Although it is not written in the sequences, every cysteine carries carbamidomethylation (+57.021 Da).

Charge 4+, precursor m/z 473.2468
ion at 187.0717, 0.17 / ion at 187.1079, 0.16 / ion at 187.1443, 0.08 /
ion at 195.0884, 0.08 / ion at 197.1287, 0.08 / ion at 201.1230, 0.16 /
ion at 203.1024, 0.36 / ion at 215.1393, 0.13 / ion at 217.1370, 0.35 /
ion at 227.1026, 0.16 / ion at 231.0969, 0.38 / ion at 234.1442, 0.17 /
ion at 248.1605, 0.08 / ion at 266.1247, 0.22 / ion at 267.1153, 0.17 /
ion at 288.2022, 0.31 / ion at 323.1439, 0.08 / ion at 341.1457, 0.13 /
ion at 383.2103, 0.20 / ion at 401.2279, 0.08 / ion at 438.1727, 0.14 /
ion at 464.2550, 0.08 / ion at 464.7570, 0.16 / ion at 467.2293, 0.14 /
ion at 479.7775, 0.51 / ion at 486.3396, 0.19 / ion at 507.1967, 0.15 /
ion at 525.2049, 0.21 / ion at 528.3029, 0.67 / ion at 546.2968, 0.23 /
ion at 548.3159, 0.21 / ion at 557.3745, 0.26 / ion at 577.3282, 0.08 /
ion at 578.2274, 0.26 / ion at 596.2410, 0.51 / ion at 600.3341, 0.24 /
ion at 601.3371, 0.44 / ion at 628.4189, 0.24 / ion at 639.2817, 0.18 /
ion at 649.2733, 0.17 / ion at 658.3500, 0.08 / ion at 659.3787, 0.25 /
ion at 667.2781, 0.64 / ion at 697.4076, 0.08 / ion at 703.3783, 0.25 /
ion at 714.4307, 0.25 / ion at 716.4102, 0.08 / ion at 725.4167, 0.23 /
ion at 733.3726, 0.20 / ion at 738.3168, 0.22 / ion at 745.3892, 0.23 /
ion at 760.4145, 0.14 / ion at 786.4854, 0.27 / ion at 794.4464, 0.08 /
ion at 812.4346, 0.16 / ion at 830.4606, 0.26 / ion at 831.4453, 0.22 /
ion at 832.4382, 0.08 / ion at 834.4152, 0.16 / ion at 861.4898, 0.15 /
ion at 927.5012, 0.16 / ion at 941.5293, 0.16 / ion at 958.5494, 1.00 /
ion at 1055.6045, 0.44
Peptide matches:
* AGHGN(+0.98)SAAAPPPFRPVGASK (firm)
Theoretical neutral mass: 1888.9544 Da | Precursor error: +2.0 ppm | Intensity explained: 44% | From protein: Cilia-and flagella-associated protein 96 (LMXM_09_0210, E9AMM0) | Residues: 75-94 | Organism: Leishmania mexicana
Peak annotations:
195.09: int(GH)
197.13: int(PV)
234.14: y2
266.12: b3
323.14: b4
401.23: int(PFR)
438.17: b5
479.78: y9(2+)
507.20: b6-18
525.20: b6
528.30: y10(2+)
578.23: b7-18
596.24: b7
639.28: a8
649.27: b8-18
667.28: b8
714.43: y7
738.32: b9
861.49: y8
941.53: y9-17
958.55: y9
1055.60: y10

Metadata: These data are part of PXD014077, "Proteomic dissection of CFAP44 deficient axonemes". In terms of species, the sample is from Leishmania mexicana MHOM/GT/2001/U1103. Sample details: strain: MHOM/GT/2001/U1103 Cas9 T7; material: flagellar skeletons (axonemes) of promastigotes; genotype: parental (Cas9 T7); extract: detergent- and salt-insoluble flagellar skeleton fraction. The protease here was trypsin. The peptide ions were fragmented by HCD; the mass spectrometer was Q Exactive.